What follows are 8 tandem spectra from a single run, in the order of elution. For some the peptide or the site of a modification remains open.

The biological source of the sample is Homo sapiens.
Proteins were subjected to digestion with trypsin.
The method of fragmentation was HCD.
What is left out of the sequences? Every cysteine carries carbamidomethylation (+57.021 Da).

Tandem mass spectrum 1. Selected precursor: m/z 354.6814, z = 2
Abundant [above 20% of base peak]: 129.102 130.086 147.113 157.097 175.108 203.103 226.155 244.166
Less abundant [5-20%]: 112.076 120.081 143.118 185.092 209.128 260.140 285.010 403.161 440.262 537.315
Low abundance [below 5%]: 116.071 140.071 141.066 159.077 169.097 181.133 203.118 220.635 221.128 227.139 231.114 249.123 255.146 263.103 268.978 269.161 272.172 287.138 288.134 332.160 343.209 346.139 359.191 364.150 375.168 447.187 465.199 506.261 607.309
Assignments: y_1 = 147.113; y_2 = 244.166; y_3 = 359.191; y_4 = 506.261; y_5 = 607.309; b_2 = 203.103; b_4 = 465.199; y_1-H2O = 129.102; y_1-NH3 = 130.086; y_2-H2O = 226.155; y_2-NH3 = 227.139; b_2-H2O = 185.092; b_3-H2O = 332.160; b_4-H2O = 447.187; a_2 = 175.108; internal TF-CO = 221.128; internal TF-H2O = 231.114; internal TF = 249.123; internal FD = 263.103; internal TFD-H2O = 346.139; internal TFD = 364.150; imm F = 120.081
Top hit: TTFDPK 0.99
Modifications: none | Theoretical neutral mass: 707.3490 Da | Precursor mass error: -1.1 ppm | Intensity explained: 71% | From protein: Plasma protease C1 inhibitor (SERPING1, P05155) | Protein positions: 301-306 | Measured neutral mass: 707.348 Da

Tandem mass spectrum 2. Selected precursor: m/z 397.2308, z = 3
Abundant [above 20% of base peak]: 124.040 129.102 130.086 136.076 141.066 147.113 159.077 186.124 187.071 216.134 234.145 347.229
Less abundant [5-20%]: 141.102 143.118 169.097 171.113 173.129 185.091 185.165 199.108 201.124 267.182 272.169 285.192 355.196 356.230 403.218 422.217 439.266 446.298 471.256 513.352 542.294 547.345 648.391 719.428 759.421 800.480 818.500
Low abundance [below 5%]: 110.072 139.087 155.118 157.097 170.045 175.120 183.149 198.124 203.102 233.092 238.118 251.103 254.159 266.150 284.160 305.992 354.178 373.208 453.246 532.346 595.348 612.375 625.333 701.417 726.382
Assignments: y_1 = 147.113; y_2 = 234.145; y_3 = 347.229; y_4 = 446.298; y_5 = 547.345; y_6 = 648.391; y_7 = 719.428; y_8 = 818.500; b_2 = 187.071; b_5 = 471.256; b_6 = 542.294; y_1-H2O = 129.102; y_1-NH3 = 130.086; y_2-H2O = 216.134; y_7-H2O = 701.417; b_4-H2O = 354.178; b_5-H2O = 453.246; b_7-H2O = 625.333; b_8-H2O = 726.382; a_2 = 159.077; precursor 2+ = 595.348; internal VA-CO = 143.118; internal VA = 171.113; internal TV-CO = 173.129; internal TT-H2O = 185.091; internal GK = 186.124; internal TV = 201.124; internal TT = 203.102; internal GKV = 285.192; internal GKVA = 356.230; internal VATT = 373.208
Top hit: GEGKVATTVISK 0.99
Modifications: none | Theoretical neutral mass: 1188.6714 Da | Precursor mass error: -0.7 ppm | Intensity explained: 68% | From protein: Plasma protease C1 inhibitor (SERPING1, P05155) | Protein positions: 41-52 | Measured neutral mass: 1188.671 Da

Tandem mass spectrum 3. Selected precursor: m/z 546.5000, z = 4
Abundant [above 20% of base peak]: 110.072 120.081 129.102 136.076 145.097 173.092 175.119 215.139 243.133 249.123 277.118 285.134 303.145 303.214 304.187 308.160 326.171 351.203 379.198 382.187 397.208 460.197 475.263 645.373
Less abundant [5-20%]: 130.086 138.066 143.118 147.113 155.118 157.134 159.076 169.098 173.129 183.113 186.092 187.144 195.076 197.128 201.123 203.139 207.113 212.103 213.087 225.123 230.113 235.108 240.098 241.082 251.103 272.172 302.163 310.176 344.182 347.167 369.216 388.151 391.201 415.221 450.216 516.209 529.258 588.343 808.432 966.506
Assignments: y_1 = 147.113; y_2 = 303.214; y_4 = 475.263; y_5 = 588.343; y_6 = 645.373; y_7 = 808.432; y_9 = 966.506; y_1-H2O = 129.102; y_1-NH3 = 130.086; b_2-H2O = 240.098; b_2-NH3 = 241.082; b_3-NH3 = 388.151; b_4-H2O = 516.209; a_2 = 230.113; imm H = 110.072; imm F = 120.081; imm Y = 136.076
Top hit: QEFEVMEDHAGTYGLGDRK with an M+1 precursor 0.85
Modifications: none | Theoretical neutral mass: 2180.9797 Da | Intensity explained: 32% | From protein: Microtubule-associated protein tau (MAPT, P10636) | Protein positions: 6-24 | Measured neutral mass: 2181.971 Da (M+1 peak)

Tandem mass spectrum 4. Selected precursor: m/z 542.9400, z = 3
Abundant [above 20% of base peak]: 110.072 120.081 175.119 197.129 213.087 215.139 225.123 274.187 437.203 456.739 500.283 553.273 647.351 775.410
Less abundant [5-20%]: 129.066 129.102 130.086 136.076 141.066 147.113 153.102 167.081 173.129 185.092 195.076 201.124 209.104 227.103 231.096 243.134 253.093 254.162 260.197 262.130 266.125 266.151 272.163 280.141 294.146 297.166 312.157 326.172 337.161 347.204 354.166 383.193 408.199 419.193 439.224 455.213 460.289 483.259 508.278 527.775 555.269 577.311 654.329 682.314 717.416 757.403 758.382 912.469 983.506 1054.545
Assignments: y_1 = 175.119; y_2 = 274.187; y_4 = 500.283; y_5 = 647.351; y_6 = 775.410; y_7 = 912.469; y_7 2+ = 456.739; y_8 = 983.506; y_9 = 1054.545; y_9 2+ = 527.775; y_10 2+ = 577.311; b_2 = 243.134; y_4-NH3 = 483.259; y_6-H2O = 757.403; y_6-NH3 = 758.382; b_2-H2O = 225.123; b_3-H2O = 354.166; b_4-H2O = 455.213; b_10-NH3 2+ = 555.269; a_2 = 215.139; internal TV-CO = 173.129; internal TV = 201.124; internal AH = 209.104; internal ET-H2O = 213.087; internal PE = 227.103; internal ET = 231.096; internal HQ = 266.125; internal AAH = 280.141; internal PEV = 326.172; internal AHQ = 337.161; internal AAHQ = 408.199; imm H = 110.072; imm F = 120.081
Top hit: ELETVAAHQFPEVR with an M+1 precursor 0.90
Modifications: none | Theoretical neutral mass: 1624.8209 Da | Intensity explained: 66% | From protein: BOS complex subunit NCLN (NCLN, Q969V3) | Protein positions: 340-353 | Measured neutral mass: 1625.798 Da (M+1 peak)

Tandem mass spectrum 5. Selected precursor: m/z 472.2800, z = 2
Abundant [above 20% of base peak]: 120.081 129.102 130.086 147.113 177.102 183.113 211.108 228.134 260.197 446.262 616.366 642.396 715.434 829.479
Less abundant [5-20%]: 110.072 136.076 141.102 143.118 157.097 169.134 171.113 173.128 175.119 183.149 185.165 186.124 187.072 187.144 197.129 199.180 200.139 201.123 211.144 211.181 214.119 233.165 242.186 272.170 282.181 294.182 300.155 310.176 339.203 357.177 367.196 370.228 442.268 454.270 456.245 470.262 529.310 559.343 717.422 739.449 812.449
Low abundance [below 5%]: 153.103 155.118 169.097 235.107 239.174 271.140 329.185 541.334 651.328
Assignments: y_1 = 147.113; y_2 = 260.197; y_4 = 446.262; y_5 = 559.343; y_6 = 616.366; y_7 = 715.434; y_8 = 829.479; b_2 = 228.134; y_1-H2O = 129.102; y_1-NH3 = 130.086; y_2-H2O = 242.186; y_5-H2O = 541.334; y_8-NH3 = 812.449; b_2-NH3 = 211.108; b_3-NH3 = 310.176; b_4-NH3 = 367.196; a_2 = 200.139; internal GI-CO = 143.118; internal VG = 157.097; internal GI = 171.113; internal NV-CO = 186.124; internal GE = 187.072; internal NV = 214.119; internal NVG = 271.140; internal IGE = 300.155; internal GIGE = 357.177
Top hit: INVGIGEIK with an M+1 precursor 0.90
Modifications: none | Theoretical neutral mass: 941.5546 Da | Intensity explained: 60% | From protein: Protein wntless homolog (WLS, Q5T9L3) | Protein positions: 209-217 | Measured neutral mass: 942.545 Da (M+1 peak)

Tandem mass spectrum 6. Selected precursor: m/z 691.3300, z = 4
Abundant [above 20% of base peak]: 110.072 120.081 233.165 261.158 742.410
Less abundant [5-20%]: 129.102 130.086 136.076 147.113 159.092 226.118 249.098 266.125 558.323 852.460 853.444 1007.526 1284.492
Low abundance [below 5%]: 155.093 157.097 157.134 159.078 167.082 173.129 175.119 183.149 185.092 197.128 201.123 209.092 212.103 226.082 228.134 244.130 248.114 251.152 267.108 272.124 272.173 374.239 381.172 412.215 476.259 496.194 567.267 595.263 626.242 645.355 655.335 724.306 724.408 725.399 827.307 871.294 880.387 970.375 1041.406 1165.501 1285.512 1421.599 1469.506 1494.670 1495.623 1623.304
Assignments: y_1 = 147.113; y_3 = 374.239; y_5 = 558.323; y_6 = 645.355; y_7 = 742.410; y_9 = 1007.526; b_2 = 261.158; y_1-H2O = 129.102; y_1-NH3 = 130.086; y_2-NH3 = 244.130; y_8-H2O = 852.460; y_8-NH3 = 853.444; a_2 = 233.165; internal PS-CO = 157.097; internal PS-H2O = 167.082; internal SL-CO = 173.129; internal PS = 185.092; internal SL = 201.123; internal NP = 212.103; internal QP = 226.118; internal LN = 228.134; internal HE-H2O = 249.098; internal LH = 251.152; internal HQ = 266.125; internal HE = 267.108; internal VDG = 272.124; internal PSLN = 412.215; internal PLHQ = 476.259; internal DGWH = 496.194; imm H = 110.072; imm F = 120.081; imm W = 159.092
Top hit: FIVDGWHEMDAENPLHQPSPSLNK with an M+1 precursor 0.75; else FIVDGWHEMDAEN[Deamidated]PLHQPSPSLNK 0.10
From protein: Hydroxyacyl-coenzyme A dehydrogenase, mitochondrial (HADH, Q16836) | Protein positions: 272-295 | Measured neutral mass: 2761.291 Da (M+1 peak)

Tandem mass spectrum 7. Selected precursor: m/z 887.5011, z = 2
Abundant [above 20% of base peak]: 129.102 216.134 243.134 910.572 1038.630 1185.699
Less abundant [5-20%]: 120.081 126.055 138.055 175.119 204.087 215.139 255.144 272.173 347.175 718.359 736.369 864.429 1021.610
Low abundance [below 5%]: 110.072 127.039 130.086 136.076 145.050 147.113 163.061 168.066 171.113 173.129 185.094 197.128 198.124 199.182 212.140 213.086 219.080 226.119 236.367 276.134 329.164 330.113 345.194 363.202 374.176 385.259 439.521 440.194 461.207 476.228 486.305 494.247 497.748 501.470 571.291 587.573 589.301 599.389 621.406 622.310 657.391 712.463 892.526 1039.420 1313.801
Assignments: y_1 = 175.119; y_2 = 272.173; y_3 = 385.259; y_4 = 486.305; y_5 = 599.389; y_6 = 712.463; y_8 = 910.572; y_9 = 1038.630; y_10 = 1185.699; y_11 = 1313.801; b_2 = 243.134; b_3 = 374.176; b_4 = 461.207; b_5 = 589.301; b_6 = 736.369; b_7 = 864.429; y_2-NH3 = 255.144; y_9-NH3 = 1021.610; b_5-H2O = 571.291; b_6-H2O = 718.359; a_2 = 215.139; internal QP-CO = 198.124; internal SK = 216.134; internal MS = 219.080; internal QP = 226.119; internal FQ = 276.134; internal MSK-H2O = 329.164; internal SKF-H2O = 345.194; internal MSK = 347.175; internal SKF = 363.202; internal MSKF = 494.247; imm F = 120.081
Top hit: LEMSKFQPTLLTLPR 0.99
Modifications: none | Theoretical neutral mass: 1772.9859 Da | Precursor mass error: +1.0 ppm | Intensity explained: 73% | From protein: Plasma protease C1 inhibitor (SERPING1, P05155) | Protein positions: 386-400 | Measured neutral mass: 1772.988 Da

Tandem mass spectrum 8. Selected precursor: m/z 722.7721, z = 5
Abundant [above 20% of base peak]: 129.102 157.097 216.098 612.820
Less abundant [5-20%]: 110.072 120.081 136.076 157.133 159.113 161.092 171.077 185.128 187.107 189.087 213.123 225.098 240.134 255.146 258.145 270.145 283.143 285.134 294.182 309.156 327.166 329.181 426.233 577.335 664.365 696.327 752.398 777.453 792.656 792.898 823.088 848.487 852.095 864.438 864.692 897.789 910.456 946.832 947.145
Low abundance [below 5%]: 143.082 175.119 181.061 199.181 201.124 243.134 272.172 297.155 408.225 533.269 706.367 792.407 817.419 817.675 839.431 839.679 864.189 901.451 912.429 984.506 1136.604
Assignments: y_1 = 175.119; y_2 = 272.172; y_5 = 533.269; y_6 = 696.327; y_8 = 910.456; y_11 2+ = 612.820; y_20 3+ = 752.398; y_22 3+ = 823.088; y_23 3+ = 852.095; y_24 3+ = 897.789; y_26 3+ = 984.506; b_2 = 157.097; b_3 = 258.145; y_2-NH3 = 255.146; b_3-H2O = 240.134; b_4-H2O = 327.166; b_5-H2O = 426.233; a_2 = 129.102; internal LA-CO = 157.133; internal SV-CO = 159.113; internal TS-CO = 161.092; internal TS-H2O = 171.077; internal LA = 185.128; internal SV = 187.107; internal TS = 189.087; internal VT = 201.124; internal SQ = 216.098; internal HS = 225.098; internal FH = 285.134; internal SQI = 329.181; imm H = 110.072; imm F = 120.081; imm Y = 136.076
Top hit: GVTSVSQIFHSPDLAIRDTFVN[Deamidated]ASRTLYSSSPR 0.65; else GVTSVSQ[Deamidated]IFHSPDLAIRDTFVNASRTLYSSSPR 0.20
From protein: Plasma protease C1 inhibitor (SERPING1, P05155) | Protein positions: 217-249 | Measured neutral mass: 3608.824 Da